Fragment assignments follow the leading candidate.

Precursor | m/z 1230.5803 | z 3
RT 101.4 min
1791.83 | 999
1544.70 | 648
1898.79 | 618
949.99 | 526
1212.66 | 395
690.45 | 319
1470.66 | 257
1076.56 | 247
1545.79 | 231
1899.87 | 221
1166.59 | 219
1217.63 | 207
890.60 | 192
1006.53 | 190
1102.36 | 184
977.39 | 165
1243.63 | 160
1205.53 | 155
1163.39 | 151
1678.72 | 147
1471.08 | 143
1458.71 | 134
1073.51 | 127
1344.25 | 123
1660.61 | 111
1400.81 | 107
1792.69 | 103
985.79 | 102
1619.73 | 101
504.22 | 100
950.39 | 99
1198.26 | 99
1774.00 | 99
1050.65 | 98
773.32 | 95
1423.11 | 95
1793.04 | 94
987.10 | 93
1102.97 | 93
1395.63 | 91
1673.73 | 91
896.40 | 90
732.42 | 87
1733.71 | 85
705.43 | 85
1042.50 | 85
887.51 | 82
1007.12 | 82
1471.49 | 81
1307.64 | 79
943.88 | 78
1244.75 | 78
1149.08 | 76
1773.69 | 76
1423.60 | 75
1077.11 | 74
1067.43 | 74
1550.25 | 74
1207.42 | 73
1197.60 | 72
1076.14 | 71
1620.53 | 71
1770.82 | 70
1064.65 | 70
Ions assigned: b17 at 1791.83 | y14 at 1544.70 | y17 at 1898.79 | y17 2+ at 949.99 | y6 at 690.45 | y27 2+ at 1470.66 | y10 at 1076.56 | y14 M+1 at 1545.79 | y17 M+1 at 1899.87 | y18 2+ at 1006.53 | y11 at 1205.53 | b16 at 1678.72 | b14 at 1458.71 | b20 2+ at 1073.51 | y25 2+ at 1344.25 | b26 2+ at 1400.81 | b17 M+1 at 1792.69 | y4 at 504.22 | y15 at 1673.73 | b17 2+ at 896.40 | b17-H2O 2+ at 887.51 | b24 2+ at 1307.64 | y22-H2O 2+ at 1207.42 | b20-H2O 2+ at 1064.65
Candidate peptides:
1) EFDGTAEPRPGTSIGYLPQEPELEGETVGESLER (90%)
Modifications: none
Species: Prymnesium parvum
Observed mass: 3688.719 Da
Residues the ladder does not order: E1-E7, P8-R9, P10-I14, G15-Y16, P18-Q19, P21-L23, G25-E26, T27-V28, G29-E30, S31-R34

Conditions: Source species: Prymnesium parvum. Recorded for this sample: strain: 12B1; material: lyophilized cell pellet; extract: tryptic peptides (urea/SDS lysate). Proteins were digested with trypsin. The instrument in this experiment was Orbitrap Fusion; ions were fragmented by CID. The fragment scans are low resolution (about ±0.5 m/z).